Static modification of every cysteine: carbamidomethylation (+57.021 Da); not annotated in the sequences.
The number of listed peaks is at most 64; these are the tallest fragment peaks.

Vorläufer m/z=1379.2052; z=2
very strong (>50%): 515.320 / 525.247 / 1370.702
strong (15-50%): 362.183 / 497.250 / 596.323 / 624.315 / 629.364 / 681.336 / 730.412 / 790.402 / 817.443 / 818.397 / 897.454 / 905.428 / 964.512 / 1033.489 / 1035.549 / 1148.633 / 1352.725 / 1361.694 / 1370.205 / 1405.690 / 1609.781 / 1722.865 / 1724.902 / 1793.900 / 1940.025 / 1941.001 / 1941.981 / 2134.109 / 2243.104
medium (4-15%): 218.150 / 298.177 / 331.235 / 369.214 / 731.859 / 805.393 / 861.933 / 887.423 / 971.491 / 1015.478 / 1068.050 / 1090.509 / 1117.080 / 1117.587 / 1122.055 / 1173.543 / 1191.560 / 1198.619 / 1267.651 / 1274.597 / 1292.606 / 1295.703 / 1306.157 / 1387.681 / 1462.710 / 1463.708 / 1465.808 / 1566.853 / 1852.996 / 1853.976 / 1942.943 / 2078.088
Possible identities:
1. [Gln->pyro-Glu]-QLHYVGHSQGTTIGFIAFSTNPSLAK: 99%
Mods: cyclisation to pyroglutamate on the N-terminus
Formula: C126H189N33O37
Mass error: +1.3 ppm
Explained intensity: 88%
Precursor neutral mass: 2756.396 Da
Order not shown by the fragments: Q1-H3, P22-S23
Fragment assignments: [(218.150, "y2"), (298.177, "int. PSL"), (331.235, "y3"), (362.183, "b3"), (369.214, "int. PSLA"), (497.250, "a4"), (515.320, "y5"), (525.247, "b4"), (596.323, "a5"), (624.315, "b5"), (629.364, "y6"), (681.336, "b6"), (730.412, "y7"), (731.859, "b14++"), (790.402, "a7"), (805.393, "b15++"), (817.443, "y8"), (818.397, "b7"), (861.933, "b16++"), (887.423, "b8-H2O"), (897.454, "b17++"), (905.428, "b8"), (964.512, "y9"), (1015.478, "b9-H2O"), (1033.489, "b9"), (1035.549, "y10"), (1090.509, "b10"), (1117.080, "y22++"), (1117.587, "y22++ 13C"), (1122.055, "b21++"), (1148.633, "y11"), (1173.543, "b11-H2O"), (1191.560, "b11"), (1198.619, "y23++"), (1274.597, "b12-H2O"), (1292.606, "b12"), (1295.703, "y12"), (1306.157, "b25++"), (1352.725, "y13"), (1370.205, "precursor-H2O++"), (1370.702, "precursor-NH3++"), (1387.681, "b13-H2O"), (1405.690, "b13"), (1462.710, "b14"), (1463.708, "b14 13C"), (1465.808, "y14"), (1566.853, "y15"), (1609.781, "b15"), (1722.865, "b16"), (1793.900, "b17"), (1852.996, "y18"), (1940.025, "y19"), (2134.109, "y21"), (2243.104, "b21")]

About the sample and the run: organism=Homo sapiens. The protease here was trypsin. The method of fragmentation was HCD.